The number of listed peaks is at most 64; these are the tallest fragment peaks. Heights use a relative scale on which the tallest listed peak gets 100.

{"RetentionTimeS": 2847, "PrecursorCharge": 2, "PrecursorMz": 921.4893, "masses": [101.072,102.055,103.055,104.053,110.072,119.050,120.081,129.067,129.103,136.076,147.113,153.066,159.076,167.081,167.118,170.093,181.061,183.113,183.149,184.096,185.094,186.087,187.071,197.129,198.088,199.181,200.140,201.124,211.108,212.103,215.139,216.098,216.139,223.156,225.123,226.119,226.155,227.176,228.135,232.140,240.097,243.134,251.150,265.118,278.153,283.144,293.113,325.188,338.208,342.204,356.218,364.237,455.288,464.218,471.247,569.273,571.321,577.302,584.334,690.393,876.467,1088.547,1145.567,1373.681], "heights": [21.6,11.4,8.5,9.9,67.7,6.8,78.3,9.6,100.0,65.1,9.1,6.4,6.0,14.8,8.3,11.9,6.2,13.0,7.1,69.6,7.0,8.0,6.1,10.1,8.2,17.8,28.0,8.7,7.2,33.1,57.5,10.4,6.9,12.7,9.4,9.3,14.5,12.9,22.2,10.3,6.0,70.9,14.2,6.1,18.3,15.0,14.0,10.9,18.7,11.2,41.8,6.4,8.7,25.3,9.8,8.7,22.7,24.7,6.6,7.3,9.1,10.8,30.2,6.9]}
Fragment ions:
y(1)	147.113
y(2)	278.153
y(4)	464.218
y(5)	577.302
y(6)	690.393
y(7)	876.467
y(9)	1088.547
y(10)	1145.567
y(11)	1373.681
b(2)	243.134
b(3)	356.218
y(1)-H2O	129.103
b(2)-H2O	225.123
b(3)-H2O	338.208
a(1)	102.055
a(2)	215.139
int. LLK(+100.02)	455.288
imm(M)	104.053
Candidate peptides:
#1 EILLK(+100.02)GPDWILGEMK: 99%
Theoretical neutral mass: 1840.9645 Da | Precursor error: -0.2 ppm | Explained intensity: 38% | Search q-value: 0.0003 | Protein match: NADH dehydrogenase [ubiquinone] flavoprotein 1, mitochondrial (Ndufv1, Q91YT0) | Residues: 67-81 | Protein's organism: Mus musculus | Measured neutral mass: 1840.964 Da | Residues whose order the peaks leave open: E1-I2, P7-D8, G12-E13

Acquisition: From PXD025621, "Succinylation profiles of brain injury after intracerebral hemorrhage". Sample source (organism): Mus musculus. Experimental condition: strain: C57BL/6; material: brain tissue; treatment: sham (saline injection); time: 3 days after surgery; extract: succinyllysine-enriched peptides. Proteins were proteolysed with trypsin. MS/MS on Q Exactive HF, fragmentation by HCD.